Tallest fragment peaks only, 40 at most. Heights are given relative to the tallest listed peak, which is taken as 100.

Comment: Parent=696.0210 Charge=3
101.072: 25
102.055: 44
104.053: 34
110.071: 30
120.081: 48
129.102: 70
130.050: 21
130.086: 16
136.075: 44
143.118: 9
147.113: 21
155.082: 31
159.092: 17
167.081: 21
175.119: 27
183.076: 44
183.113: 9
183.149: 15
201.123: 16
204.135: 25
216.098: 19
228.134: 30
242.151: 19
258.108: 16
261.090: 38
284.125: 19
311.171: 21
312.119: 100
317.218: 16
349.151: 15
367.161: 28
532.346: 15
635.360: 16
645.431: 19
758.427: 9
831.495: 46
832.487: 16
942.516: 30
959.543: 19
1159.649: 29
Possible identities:
1. (-17.03)-QAEMEGAVQSIQGELSKLGK, 99%
Modifications: cyclisation to pyroglutamate on the N-terminus | Chemical formula: C88H148N24O32S | Share of listed intensity explained: 63% | Backbone bonds with an ion: 8 of 19 | Protein match: Caveolae-associated protein 1 (CAVIN1, Q6NZI2) | Protein's organism: Homo sapiens | Order not shown by the fragments: Q1-A2, M4-Q12, G13-E14, S16-K17
Annotated peaks: 101.072 immonium Q, 102.055 immonium E, 104.053 immonium M, 129.102 y1-H2O, 130.086 y1-NH3, 147.113 y1, 155.082 a2, 183.076 b2, 183.113 int SI-H2O, 201.123 int SI, 204.135 y2, 216.098 int QS, 228.134 int VQ, 242.151 int IQ, 258.108 int EGA, 261.090 int EM, 284.125 a3, 312.119 b3, 317.218 y3, 532.346 y5, 635.360 y12-H2O²⁺, 645.431 y6, 831.495 y8

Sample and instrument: The origin of the sample is Homo sapiens. Experimental condition: material: primary fibroblasts; treatment: untreated control; extract: nuclear protein fraction; method: LC-MS/MS Q Exactive, data-dependent, label-free. Enzyme: trypsin. Peptide fragmentation: HCD.